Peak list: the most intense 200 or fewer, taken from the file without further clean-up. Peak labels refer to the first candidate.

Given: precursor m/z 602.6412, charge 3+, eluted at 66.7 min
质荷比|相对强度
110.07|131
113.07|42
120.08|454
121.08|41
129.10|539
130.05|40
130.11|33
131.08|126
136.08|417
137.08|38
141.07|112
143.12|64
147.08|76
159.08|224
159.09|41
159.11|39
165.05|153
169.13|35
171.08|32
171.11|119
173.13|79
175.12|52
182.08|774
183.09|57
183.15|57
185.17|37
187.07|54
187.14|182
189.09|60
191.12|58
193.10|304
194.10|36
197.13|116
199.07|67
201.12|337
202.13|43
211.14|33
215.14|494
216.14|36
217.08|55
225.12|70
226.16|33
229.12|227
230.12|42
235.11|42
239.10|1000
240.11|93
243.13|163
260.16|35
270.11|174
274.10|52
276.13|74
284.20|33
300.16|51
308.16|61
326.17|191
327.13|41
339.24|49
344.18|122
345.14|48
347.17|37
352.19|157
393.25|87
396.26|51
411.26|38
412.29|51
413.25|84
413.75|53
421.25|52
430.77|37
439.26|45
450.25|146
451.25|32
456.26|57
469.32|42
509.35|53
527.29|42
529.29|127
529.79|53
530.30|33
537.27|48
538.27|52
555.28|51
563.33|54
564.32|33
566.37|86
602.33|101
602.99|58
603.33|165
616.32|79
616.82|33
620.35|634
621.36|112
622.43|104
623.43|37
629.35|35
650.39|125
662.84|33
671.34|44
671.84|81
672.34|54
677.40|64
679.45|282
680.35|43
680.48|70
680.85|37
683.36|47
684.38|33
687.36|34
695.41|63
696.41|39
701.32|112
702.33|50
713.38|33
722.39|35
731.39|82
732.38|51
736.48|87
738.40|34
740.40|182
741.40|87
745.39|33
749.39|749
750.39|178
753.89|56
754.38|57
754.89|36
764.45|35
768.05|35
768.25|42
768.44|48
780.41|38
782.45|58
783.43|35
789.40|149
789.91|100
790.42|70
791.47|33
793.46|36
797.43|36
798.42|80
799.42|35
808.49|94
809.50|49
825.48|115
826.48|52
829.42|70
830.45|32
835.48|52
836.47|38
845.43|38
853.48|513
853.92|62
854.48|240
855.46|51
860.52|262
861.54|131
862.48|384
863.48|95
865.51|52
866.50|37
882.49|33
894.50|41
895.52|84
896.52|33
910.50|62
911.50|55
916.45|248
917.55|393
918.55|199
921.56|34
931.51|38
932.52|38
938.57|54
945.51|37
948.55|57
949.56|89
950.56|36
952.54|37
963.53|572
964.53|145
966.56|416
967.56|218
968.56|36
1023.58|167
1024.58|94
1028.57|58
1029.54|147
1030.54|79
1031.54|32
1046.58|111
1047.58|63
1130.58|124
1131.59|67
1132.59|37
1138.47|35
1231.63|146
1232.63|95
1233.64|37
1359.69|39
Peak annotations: y1 = 175.12, y4 = 538.27, y5 = 701.32, y6 = 829.42, y7 = 916.45, y8 = 1029.54, y9 = 1130.58, y10 = 1231.63, y10++ = 616.32, y11 = 1359.69, y11++ = 680.35, y12++ = 753.89, y13++ = 789.40, y14++ = 853.92, b2 = 229.12, b3 = 300.16, y11-H2O++ = 671.34, y11-NH3++ = 671.84, a2 = 201.12, imm F = 120.08, imm Y = 136.08, imm F 13C = 121.08, imm Y 13C = 137.08, a2 13C = 202.13, b2 13C = 230.12, y10++ 13C = 616.82, y11-NH3++ 13C = 672.34, y11++ 13C = 680.85, y5 13C = 702.33, y13++ 13C = 789.91, y8 13C = 1030.54, y8 13C2 = 1031.54, y9 13C = 1131.59, y9 13C2 = 1132.59, y10 13C = 1232.63
Sequence: VEAFQTTISKYFSER
P(correct): 99%
PTMs: none | Error: +1.2 ppm | Bond coverage: 12 of 14 | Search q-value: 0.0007 | Protein: Proteasome activator complex subunit 2 (PSME2, Q9UL46) | Protein positions: 157-171 | Order not fixed by the main ion series: F12-E14
Likely co-fragmented peptide: ELTLEGIRQF (2+, m/z 603.33): b2 = 243.13, b3 = 344.18, y3 = 450.25, y4 = 563.33, y5 = 620.35, y6 = 749.39, y7 = 862.48, y8 = 963.53

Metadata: The study's record names Escherichia coli and Homo sapiens. Conditions of this sample: strain: A549; material: cells. Measurement was carried out with no protease digestion. Instrument: Orbitrap Exploris 480 (fragmentation by HCD).